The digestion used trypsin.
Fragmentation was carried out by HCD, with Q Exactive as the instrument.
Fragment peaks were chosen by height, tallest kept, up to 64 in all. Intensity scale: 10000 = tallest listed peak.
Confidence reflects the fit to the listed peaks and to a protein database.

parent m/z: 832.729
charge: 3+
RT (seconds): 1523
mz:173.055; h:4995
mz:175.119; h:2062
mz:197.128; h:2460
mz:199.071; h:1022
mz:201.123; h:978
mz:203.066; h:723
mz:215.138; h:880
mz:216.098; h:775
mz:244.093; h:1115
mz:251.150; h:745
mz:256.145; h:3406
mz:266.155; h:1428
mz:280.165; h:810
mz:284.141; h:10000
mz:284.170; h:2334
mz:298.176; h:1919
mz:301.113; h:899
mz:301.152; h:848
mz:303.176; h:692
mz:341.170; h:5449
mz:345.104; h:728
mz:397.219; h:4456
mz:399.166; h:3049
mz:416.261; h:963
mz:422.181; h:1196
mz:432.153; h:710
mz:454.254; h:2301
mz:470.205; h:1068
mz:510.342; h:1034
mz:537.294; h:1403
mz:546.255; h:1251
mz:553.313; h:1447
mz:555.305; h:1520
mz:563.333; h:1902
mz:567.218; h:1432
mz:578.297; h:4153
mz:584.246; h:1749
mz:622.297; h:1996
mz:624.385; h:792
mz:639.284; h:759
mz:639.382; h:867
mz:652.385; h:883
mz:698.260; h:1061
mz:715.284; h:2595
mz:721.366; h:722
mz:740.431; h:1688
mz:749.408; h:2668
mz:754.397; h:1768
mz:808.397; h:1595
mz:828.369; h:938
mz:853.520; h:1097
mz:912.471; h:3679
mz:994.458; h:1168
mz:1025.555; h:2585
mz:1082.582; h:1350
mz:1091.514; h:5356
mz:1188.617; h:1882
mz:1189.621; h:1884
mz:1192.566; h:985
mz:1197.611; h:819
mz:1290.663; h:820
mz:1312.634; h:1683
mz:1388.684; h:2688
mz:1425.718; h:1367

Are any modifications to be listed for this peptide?
No reportable modification.

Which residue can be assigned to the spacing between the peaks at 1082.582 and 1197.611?
Between the peaks lies a gap of 115.029, matching aspartate (D), for which the residue mass is 115.027.

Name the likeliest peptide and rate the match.
#1 DGAPWDANMILDDGGDLTELLHK (0.99)

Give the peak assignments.
b2 (173.055), a3 (216.098), b3 (244.093), y2 (284.170), y4 (510.342), y5 (639.382), y6 (740.431), y7 (853.520), y9 (1025.555), y10 (1082.582), y11 (1197.611), y12 (1312.634), y13 (1425.718)